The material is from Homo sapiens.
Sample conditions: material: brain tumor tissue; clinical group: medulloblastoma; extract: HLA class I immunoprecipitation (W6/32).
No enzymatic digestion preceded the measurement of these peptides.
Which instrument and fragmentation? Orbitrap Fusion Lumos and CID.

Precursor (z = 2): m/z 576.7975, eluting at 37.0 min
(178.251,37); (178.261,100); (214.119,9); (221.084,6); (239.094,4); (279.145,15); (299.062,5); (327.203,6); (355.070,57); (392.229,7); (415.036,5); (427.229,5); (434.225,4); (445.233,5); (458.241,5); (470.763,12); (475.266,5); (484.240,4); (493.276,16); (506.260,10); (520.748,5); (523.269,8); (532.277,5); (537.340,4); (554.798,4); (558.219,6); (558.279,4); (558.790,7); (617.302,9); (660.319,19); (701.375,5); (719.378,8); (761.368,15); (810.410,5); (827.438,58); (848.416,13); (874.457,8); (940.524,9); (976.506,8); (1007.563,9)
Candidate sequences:
- [Acetyl]-VHLTPEEKSA | 0.99
Modified residues: acetylation on the N-terminus
Molecular formula: C50H81N13O18
Calculated monoisotopic mass: 1151.5823 Da
Precursor mass error: -1.6 ppm
Intensity explained: 28%
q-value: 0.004
Organism: Homo sapiens
Neutral mass: 1151.580 Da
Fragment ions:
(178.251,37) (unknown); (178.261,100) (unknown); (214.119,9) (unknown); (221.084,6) (unknown); (239.094,4) (unknown); (279.145,15) (b2); (299.062,5) (unknown); (327.203,6) (unknown); (355.070,57) (unknown); (392.229,7) (b3); (415.036,5) (unknown); (427.229,5) (unknown); (434.225,4) (y4); (445.233,5) (unknown); (458.241,5) (unknown); (470.763,12) (unknown); (475.266,5) (b4-H2O); (484.240,4) (PEEK internal); (493.276,16) (b4); (506.260,10) (y9++); (520.748,5) (unknown); (523.269,8) (b9-H2O++); (532.277,5) (b9++); (537.340,4) (unknown); (554.798,4) (unknown); (558.219,6) (unknown); (558.279,4) (unknown); (558.790,7) (unknown); (617.302,9) (unknown); (660.319,19) (y6); (701.375,5) (unknown); (719.378,8) (b6); (761.368,15) (y7); (810.410,5) (unknown); (827.438,58) (unknown); (848.416,13) (b7); (874.457,8) (y8); (940.524,9) (unknown); (976.506,8) (b8); (1007.563,9) (unknown)
Probable second peptide in the scan: VNLPINGNGKQ (2+, m/z 577.32): b2 214.119, b3 327.203, b5 537.340, y6 617.302, y8 827.438, y9 940.524, b10 1007.563